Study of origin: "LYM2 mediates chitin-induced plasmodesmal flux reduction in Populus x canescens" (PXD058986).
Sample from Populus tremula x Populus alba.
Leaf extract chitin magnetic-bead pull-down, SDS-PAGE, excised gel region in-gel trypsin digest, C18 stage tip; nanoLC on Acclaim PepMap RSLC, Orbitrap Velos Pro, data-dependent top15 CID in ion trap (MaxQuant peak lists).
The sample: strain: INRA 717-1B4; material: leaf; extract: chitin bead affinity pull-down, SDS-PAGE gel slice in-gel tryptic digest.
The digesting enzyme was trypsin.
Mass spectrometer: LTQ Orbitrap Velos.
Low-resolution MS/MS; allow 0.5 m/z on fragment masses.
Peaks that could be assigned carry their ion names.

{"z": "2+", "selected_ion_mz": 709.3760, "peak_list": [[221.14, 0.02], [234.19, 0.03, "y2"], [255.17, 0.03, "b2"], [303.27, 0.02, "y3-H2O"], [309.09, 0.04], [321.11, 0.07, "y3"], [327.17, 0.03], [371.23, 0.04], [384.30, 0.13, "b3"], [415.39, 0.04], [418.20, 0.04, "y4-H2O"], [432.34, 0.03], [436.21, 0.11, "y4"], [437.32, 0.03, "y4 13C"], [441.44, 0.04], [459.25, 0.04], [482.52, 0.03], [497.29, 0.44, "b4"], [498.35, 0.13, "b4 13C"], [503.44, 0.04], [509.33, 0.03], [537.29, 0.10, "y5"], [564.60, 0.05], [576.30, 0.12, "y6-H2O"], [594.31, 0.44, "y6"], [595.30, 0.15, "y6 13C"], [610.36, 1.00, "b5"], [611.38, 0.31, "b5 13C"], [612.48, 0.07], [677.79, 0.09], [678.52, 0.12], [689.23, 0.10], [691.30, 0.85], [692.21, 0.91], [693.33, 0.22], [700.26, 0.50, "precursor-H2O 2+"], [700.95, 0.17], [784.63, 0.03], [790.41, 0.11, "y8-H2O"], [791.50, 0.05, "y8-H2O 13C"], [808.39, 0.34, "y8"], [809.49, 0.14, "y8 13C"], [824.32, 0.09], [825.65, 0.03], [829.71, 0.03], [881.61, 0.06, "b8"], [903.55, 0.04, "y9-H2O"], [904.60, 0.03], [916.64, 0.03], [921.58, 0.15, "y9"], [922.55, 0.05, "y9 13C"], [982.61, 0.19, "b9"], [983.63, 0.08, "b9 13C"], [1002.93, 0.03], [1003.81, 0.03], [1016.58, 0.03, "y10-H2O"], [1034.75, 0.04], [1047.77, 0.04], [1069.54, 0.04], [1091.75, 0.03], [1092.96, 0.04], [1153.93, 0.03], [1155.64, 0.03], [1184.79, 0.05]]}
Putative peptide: (+27.99)-LLELLVDGTDSSK (probable)
Theoretical neutral mass: 1416.7348 Da; Precursor mass error: +1.9 ppm; Matched intensity: 58%; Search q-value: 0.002; Precursor neutral mass: 1416.737 Da; Order not shown by the fragments: L1-L2, V6-D7, S12-K13